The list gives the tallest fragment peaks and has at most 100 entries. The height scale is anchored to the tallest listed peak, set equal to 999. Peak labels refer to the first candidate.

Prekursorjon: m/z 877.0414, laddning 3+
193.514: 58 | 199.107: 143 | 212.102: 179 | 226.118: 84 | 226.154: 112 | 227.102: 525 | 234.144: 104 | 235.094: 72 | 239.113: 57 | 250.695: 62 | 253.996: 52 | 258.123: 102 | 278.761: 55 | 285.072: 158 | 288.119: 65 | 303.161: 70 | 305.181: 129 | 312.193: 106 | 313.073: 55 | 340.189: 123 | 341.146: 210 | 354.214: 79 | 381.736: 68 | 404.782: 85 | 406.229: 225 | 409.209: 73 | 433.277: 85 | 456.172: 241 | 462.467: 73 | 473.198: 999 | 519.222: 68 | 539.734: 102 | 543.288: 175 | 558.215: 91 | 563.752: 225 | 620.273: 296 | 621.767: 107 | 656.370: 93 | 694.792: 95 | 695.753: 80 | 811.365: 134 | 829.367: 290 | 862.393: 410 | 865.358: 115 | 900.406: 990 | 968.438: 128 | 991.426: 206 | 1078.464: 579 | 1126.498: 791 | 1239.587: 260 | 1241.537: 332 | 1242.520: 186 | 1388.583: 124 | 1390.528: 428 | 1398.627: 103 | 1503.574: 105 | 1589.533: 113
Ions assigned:
| m/z | ion |
|---|---|
| 199.107 | int PE-CO |
| 226.118 | int PQ |
| 226.154 | b2 |
| 227.102 | int PE |
| 234.144 | y2 |
| 239.113 | int HT |
| 305.181 | y3 |
| 340.189 | int PEI |
| 354.214 | b3 |
| 406.229 | y4 |
| 539.734 | y10^2+ |
| 543.288 | y5 |
| 563.752 | b11^2+ |
| 656.370 | y6 |
| 694.792 | b13^2+ |
| 811.365 | b8-H2O |
| 829.367 | b8 |
| 862.393 | y8 |
| 865.358 | y15^2+ |
| 900.406 | b9 |
| 991.426 | y9 |
| 1078.464 | y10 |
| 1126.498 | b11 |
| 1239.587 | b12 |
| 1241.537 | y11 |
| 1388.583 | b13 |
| 1390.528 | y12 |
Matches:
* KPQSSADDAPEIC[+45.9877]YSEGC[+45.9877]IHTASK	0.99
Cleavages seen: 15 of 23; Neutral mass: 2628.102 Da; Order not shown by the fragments: K1-P2, S4-D8, P10-E11, G17-C18, S23-K24

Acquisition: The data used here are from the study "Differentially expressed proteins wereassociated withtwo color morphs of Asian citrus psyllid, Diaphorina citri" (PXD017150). The sample was taken from Diaphorina citri. Digestion was done with trypsin. Spectrometer: Q Exactive.